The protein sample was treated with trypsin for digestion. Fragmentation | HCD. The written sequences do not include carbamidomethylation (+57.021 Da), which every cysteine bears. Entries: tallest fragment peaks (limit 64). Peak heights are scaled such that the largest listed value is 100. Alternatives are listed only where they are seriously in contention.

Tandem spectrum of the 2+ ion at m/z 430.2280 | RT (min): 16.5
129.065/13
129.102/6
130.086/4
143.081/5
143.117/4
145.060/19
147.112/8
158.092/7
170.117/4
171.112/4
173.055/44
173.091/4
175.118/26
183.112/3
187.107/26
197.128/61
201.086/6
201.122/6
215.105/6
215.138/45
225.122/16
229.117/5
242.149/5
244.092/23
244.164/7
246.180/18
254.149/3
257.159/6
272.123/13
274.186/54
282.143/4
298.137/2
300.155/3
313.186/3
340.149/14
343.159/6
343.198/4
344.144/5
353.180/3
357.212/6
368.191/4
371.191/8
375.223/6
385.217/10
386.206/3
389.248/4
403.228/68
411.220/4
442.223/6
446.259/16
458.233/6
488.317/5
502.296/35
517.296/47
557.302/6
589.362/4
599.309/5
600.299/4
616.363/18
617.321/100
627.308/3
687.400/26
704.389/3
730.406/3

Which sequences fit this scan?
(carb)-EAVAAEVK [firm]

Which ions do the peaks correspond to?
129.102 y_1-H2O
130.086 y_1-NH3
145.060 a_1
147.112 y_1
173.055 b_1
242.149 internal-AVA
244.092 b_2
246.180 y_2
272.123 internal-AAE
282.143 internal-AEV-H2O
300.155 internal-AEV
313.186 internal-AVAA
343.159 b_3
357.212 y_3-H2O
371.191 internal-VAAE
375.223 y_3
446.259 y_4
517.296 y_5
616.363 y_6
687.400 y_7